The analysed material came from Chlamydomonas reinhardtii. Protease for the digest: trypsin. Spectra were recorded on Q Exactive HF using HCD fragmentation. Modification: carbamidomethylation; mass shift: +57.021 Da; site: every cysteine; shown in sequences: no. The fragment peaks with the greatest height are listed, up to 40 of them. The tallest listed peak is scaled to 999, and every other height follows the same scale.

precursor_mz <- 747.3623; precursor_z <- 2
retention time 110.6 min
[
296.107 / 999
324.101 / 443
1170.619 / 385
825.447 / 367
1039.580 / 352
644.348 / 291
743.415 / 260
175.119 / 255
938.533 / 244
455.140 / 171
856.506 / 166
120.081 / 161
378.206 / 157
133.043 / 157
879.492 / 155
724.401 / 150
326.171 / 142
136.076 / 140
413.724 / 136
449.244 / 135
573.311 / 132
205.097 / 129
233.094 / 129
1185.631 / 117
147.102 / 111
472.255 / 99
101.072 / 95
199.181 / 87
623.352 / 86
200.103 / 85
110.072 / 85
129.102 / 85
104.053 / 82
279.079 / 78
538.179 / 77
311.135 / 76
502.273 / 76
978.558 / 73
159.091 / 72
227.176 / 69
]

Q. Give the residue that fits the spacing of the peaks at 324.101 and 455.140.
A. The residue matching the gap of 131.039 is methionine (M), residue mass 131.040.

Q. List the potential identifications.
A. CYMTLTTALTYR
Posterior probability: 99%

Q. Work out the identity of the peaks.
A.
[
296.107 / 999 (a2)
324.101 / 443 (b2)
1170.619 / 385 (y10)
825.447 / 367 (y7)
1039.580 / 352 (y9)
644.348 / 291 (n/a)
743.415 / 260 (n/a)
175.119 / 255 (y1)
938.533 / 244 (y8)
455.140 / 171 (b3)
856.506 / 166 (n/a)
120.081 / 161 (n/a)
378.206 / 157 (internal LTY)
133.043 / 157 (a1)
879.492 / 155 (n/a)
724.401 / 150 (y6)
326.171 / 142 (n/a)
136.076 / 140 (Y immonium)
413.724 / 136 (n/a)
449.244 / 135 (n/a)
573.311 / 132 (n/a)
205.097 / 129 (n/a)
233.094 / 129 (internal MT)
1185.631 / 117 (n/a)
147.102 / 111 (n/a)
472.255 / 99 (n/a)
101.072 / 95 (n/a)
199.181 / 87 (n/a)
623.352 / 86 (y5)
200.103 / 85 (n/a)
110.072 / 85 (n/a)
129.102 / 85 (n/a)
104.053 / 82 (M immonium)
279.079 / 78 (n/a)
538.179 / 77 (b4-H2O)
311.135 / 76 (n/a)
502.273 / 76 (n/a)
978.558 / 73 (n/a)
159.091 / 72 (n/a)
227.176 / 69 (n/a)
]